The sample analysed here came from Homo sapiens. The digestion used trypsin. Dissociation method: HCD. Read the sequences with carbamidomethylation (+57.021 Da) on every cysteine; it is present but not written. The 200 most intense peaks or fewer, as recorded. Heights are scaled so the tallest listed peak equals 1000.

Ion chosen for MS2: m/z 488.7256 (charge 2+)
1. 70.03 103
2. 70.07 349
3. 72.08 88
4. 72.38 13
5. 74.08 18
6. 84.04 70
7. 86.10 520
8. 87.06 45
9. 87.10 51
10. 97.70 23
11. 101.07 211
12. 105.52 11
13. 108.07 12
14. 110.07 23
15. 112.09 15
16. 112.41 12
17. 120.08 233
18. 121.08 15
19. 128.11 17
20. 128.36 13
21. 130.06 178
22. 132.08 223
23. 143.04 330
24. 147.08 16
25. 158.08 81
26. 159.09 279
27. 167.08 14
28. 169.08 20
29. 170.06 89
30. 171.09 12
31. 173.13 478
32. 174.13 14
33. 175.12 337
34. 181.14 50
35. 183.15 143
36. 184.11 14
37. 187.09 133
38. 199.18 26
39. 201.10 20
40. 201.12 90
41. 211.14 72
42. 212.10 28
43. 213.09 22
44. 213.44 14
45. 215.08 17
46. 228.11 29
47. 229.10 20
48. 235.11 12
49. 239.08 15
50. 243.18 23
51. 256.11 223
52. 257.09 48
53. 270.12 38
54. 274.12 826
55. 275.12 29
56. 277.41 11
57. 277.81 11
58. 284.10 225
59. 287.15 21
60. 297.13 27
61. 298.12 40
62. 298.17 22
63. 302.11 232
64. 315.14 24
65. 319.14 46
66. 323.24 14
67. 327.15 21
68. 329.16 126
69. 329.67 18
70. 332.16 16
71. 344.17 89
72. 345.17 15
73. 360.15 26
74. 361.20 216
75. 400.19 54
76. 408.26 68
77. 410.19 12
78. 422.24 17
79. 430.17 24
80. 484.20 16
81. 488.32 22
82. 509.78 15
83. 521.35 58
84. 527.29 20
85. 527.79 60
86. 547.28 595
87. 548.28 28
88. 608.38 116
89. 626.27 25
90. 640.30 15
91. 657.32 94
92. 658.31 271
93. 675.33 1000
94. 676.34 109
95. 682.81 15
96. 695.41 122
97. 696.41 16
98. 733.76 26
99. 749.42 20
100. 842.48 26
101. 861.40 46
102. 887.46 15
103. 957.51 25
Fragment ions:
- y1 +R, 175.12
- y2 +W, 361.20
- y3 +W, 547.28
- y4 +Q, 675.33
- y5 +W, 861.40
- b2 +N[+0.9840]W, 302.11
- b3 +Q, 430.17
- y2-NH3, 344.17
- y4-H2O, 657.32
- y4-NH3, 658.31
- b2-H2O, 284.10
- a2, 274.12
- WQ-CO internal, 287.15
- WQ internal, 315.14
- immonium Q-NH3, 84.04
- immonium Q, 101.07
- immonium R-NH3, 112.09
- immonium W, 159.09
- a2 iso1, 275.12
- y2-NH3 iso1, 345.17
- y3 iso1, 548.28
- y4 iso1, 676.34
Interpretation: N[+0.9840]WQWWR
Certainty: 0.99
Runners-up: nothing close
Theoretical neutral mass: 975.4351 Da; Precursor error: +1.5 ppm; Bond coverage: 5 of 5; Observed mass: 975.437 Da; Residues whose order the peaks leave open: none